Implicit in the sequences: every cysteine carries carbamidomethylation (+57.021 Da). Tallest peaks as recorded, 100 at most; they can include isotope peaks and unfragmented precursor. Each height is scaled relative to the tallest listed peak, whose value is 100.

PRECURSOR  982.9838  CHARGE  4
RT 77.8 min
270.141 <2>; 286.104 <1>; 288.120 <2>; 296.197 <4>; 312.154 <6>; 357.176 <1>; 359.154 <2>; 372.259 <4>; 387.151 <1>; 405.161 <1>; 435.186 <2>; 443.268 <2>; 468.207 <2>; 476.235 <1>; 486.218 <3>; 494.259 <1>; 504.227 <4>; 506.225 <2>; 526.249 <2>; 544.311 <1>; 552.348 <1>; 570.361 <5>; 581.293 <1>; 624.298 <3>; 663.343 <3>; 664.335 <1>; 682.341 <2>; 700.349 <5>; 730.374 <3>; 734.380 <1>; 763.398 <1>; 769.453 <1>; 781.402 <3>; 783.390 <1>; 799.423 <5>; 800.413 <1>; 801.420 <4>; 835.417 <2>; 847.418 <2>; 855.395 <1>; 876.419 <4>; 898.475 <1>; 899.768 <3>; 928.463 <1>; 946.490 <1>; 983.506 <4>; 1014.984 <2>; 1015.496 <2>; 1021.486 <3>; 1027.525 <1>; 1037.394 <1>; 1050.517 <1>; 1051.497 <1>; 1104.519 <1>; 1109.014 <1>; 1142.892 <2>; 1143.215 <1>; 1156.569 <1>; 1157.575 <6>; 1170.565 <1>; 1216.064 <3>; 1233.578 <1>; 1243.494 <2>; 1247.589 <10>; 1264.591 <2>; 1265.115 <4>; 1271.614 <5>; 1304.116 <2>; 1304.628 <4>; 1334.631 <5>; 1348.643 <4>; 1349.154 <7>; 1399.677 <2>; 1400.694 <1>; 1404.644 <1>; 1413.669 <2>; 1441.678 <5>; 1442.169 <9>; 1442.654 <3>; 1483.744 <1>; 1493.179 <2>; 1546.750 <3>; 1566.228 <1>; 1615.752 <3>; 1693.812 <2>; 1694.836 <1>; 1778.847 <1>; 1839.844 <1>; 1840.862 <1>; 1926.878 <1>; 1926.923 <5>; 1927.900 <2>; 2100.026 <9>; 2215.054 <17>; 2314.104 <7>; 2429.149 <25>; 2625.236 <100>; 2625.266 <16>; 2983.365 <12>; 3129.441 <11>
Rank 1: VTSSEPVVFTGEAPVDVDATSFFFKDEEEAQPTPKK
Reliability: 0.99
Mods: none; Calculated mass: 3927.8942 Da; Bonds covered: 23 of 35; Species: Sordaria macrospora; Precursor neutral mass: 3927.906 Da; Order taken from the database: V1-E5, P6-V7, G11-E12, S21-F22, A30-Q31, P32-T33, P34-K36
Fragment assignments: b3-H2O 270.14, internal-TGE 288.12, internal-PVV 296.20, internal-PVD 312.15, b4-H2O 357.18, internal-TGEA 359.15, y3 372.26, internal-TSSE 405.16, internal-FTGE 435.19, a5 476.24, b5-H2O 486.22, b5 504.23, internal-PVDVD 526.25, internal-PVVFT 544.31, y5-H2O 552.35, y5 570.36, b7-H2O 682.34, b7 700.35, y7 769.45, b8-H2O 781.40, b8 799.42, y14²⁺ 847.42, b9-H2O 928.46, b9 946.49, y17²⁺ 1014.98, y9 1027.53, y18²⁺ 1050.52, y10 1156.57, y20²⁺ 1157.58, b12 1233.58, y22²⁺ 1264.59, y11 1271.61, y23-H2O²⁺ 1304.12, b13 1304.63, y24²⁺ 1348.64, y24²⁺ 13C 1349.15, y12 1399.68, y26²⁺ 1441.68, y26²⁺ 13C 1442.17, y13 1546.75, b16 1615.75, y14 1693.81, y16 1927.90, y18 2100.03, y19 2215.05, y20 2314.10, y21 2429.15, y23 2625.27, y27 2983.37
Probably co-isolated: NASISGGAASGPLSPSFLSPEGETAPDIYR (3+), giving y5 663.34, y6 734.38, y9 1021.49, b14 1170.57, y11 1247.59, y16 1778.85

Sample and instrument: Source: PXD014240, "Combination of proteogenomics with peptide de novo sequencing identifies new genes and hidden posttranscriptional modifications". Sampled organism(s): Sordaria macrospora. Recorded for this sample: strain: R19027 (wild type); genotype: wild type; genome: PRJNA391581; material: mycelium; time: 7 days; medium: BMM liquid medium; method: trypsin digestion, pH 8. The digest was prepared with trypsin.